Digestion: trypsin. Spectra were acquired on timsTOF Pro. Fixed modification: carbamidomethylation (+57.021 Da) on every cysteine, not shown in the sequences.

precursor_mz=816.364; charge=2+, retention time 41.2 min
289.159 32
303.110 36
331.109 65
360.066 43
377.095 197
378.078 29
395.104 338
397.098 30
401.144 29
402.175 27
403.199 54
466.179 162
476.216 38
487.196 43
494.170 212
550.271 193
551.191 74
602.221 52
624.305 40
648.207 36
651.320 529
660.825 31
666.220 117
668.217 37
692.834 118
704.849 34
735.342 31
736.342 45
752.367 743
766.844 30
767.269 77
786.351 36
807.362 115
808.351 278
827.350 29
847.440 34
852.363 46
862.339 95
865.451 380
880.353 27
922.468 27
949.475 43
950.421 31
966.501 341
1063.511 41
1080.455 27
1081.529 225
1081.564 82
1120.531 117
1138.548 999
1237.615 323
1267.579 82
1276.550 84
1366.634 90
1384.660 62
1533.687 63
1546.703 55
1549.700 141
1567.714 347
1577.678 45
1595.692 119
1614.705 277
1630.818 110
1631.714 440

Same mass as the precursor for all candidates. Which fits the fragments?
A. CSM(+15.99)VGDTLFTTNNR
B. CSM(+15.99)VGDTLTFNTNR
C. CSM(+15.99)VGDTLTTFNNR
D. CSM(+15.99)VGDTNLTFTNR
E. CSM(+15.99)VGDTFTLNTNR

C = CSM(+15.99)VGDTLTTFNNR. Matched b and y ion counts: 17 for A, 17 for B, 19 for C, 14 for D and 14 for E.

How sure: 99%
Fragment annotation:
y(2) 289.159
b(3)-64 331.109
b(3)-18 377.095
b(3) 395.104
y(3) 403.199
a(4) 466.179
b(5)-64 487.196
b(4) 494.170
y(4) 550.271
b(5) 551.191
b(6)-64 602.221
b(6)-18 648.207
y(5) 651.320
y(12)-64^2 660.825
b(6) 666.220
y(12)^2 692.834
y(6)-17 735.342
y(13)^2 736.342
y(6) 752.367
b(7) 767.269
precursor-18^2 807.362
y(7)-18 847.440
a(8) 852.363
b(8)-18 862.339
y(7) 865.451
b(8) 880.353
y(8)-17 949.475
y(8) 966.501
y(9)-18 1063.511
y(9) 1081.529
y(10)-18 1120.531
y(10) 1138.548
y(11) 1237.615
y(12)-18 1366.634
y(12) 1384.660
precursor 1631.714